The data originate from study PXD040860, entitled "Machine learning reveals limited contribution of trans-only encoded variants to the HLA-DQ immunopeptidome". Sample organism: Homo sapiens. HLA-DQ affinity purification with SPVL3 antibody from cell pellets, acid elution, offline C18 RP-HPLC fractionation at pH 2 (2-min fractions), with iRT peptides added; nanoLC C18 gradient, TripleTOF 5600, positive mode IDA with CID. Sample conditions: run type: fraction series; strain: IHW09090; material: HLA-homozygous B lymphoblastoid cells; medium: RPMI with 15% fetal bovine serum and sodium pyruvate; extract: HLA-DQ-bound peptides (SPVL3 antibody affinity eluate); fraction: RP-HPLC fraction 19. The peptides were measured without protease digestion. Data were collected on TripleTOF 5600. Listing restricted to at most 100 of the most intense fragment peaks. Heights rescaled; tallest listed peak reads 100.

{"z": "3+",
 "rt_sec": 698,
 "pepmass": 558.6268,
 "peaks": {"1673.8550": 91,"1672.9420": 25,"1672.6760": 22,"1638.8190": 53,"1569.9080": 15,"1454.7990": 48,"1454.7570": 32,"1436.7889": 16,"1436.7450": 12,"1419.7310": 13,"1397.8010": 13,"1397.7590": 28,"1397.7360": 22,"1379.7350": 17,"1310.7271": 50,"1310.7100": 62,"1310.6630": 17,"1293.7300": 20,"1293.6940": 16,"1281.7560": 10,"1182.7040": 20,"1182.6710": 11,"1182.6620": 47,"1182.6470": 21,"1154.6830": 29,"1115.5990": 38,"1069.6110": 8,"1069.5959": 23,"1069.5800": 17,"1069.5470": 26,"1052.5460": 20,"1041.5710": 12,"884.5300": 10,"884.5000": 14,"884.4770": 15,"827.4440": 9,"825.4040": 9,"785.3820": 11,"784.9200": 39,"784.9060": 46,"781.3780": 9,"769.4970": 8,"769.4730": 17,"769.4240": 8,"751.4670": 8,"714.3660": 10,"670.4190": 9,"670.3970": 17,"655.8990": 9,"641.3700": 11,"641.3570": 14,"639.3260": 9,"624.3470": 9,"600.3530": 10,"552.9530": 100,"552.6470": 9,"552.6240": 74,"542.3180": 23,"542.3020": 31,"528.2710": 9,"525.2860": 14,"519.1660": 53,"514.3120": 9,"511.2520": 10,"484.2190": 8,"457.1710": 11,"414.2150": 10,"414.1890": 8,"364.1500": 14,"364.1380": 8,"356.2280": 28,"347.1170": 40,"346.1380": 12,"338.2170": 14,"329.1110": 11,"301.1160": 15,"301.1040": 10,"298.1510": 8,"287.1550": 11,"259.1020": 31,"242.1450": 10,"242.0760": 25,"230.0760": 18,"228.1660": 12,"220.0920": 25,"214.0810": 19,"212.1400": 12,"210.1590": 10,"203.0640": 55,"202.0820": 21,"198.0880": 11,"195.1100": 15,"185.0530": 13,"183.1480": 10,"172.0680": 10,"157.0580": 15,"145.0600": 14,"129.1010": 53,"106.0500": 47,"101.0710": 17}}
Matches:
1. KVQWKVDNALQSGNS (very strong)
Modified residues: none; Chemical formula: C72H116N22O24; Precursor mass error: +3.2 ppm; Explained intensity: 48%; Bonds covered: 11 of 14; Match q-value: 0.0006
What each peak is: p-17^3 552.9530; p 1673.8550; p-18^3 552.6240; y2-17 203.0640; b11 1310.7271; y1 106.0500; b10 1182.6620; b14^2 784.9060; y4-17 347.1170; b13 1454.7570; y3-18 259.1020; b4 542.3020; b12 1397.7590; b3 356.2280; y2 220.0920; y2-18 202.0820; b9-17 1052.5460; int DN 230.0760; b6 769.4730; imm. Q 101.0710; b12-18 1379.7350; b9 1069.5800; b5 670.3970; b11-17 1293.6940; int DNA 301.1160; y4 364.1500; int SG 145.0600; b4-17 525.2860; b7 884.5000; b3-18 338.2170; b13-18 1436.7450; y4-18 346.1380; int VQW 414.2150; b2-18 210.1590; a4 514.3120; b6-18 751.4670